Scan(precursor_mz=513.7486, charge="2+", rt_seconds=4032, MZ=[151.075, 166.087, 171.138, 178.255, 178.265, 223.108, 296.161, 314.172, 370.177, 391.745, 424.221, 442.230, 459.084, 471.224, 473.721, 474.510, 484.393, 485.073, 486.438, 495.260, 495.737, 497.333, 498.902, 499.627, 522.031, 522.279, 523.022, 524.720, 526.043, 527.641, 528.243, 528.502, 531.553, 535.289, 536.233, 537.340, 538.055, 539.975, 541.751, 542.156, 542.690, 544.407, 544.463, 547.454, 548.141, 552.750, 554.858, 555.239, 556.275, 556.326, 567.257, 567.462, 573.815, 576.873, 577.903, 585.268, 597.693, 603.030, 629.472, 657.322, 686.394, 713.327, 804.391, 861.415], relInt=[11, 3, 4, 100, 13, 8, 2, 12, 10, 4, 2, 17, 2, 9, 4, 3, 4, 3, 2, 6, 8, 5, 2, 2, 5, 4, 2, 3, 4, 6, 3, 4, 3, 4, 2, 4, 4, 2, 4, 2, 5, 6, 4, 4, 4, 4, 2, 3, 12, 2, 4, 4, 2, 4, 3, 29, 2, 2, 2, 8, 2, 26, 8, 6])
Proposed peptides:
  EAIQGGTFGF [99%]
Formula: C47H67N11O15; Precursor error: +0.8 ppm; Explained intensity: 37%; Bonds covered: 7 of 9; Protein: Importin subunit alpha-3 (KPNA4, O00629); Position in protein: 499-508; Species: Homo sapiens
Annotated peaks: 166.087 = y1, 223.108 = y2, 296.161 = b3-H2O, 314.172 = b3, 370.177 = y3, 424.221 = b4-H2O, 442.230 = b4, 471.224 = y4, 528.243 = y5, 556.275 = b6, 567.257 = y6-H2O, 585.268 = y6, 657.322 = b7, 713.327 = y7, 804.391 = b8, 861.415 = b9

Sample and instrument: Species sampled: Homo sapiens. The experiment did not involve protease digestion of the sample. Mass spectrometer: Orbitrap Fusion Lumos. Fragmentation method: CID.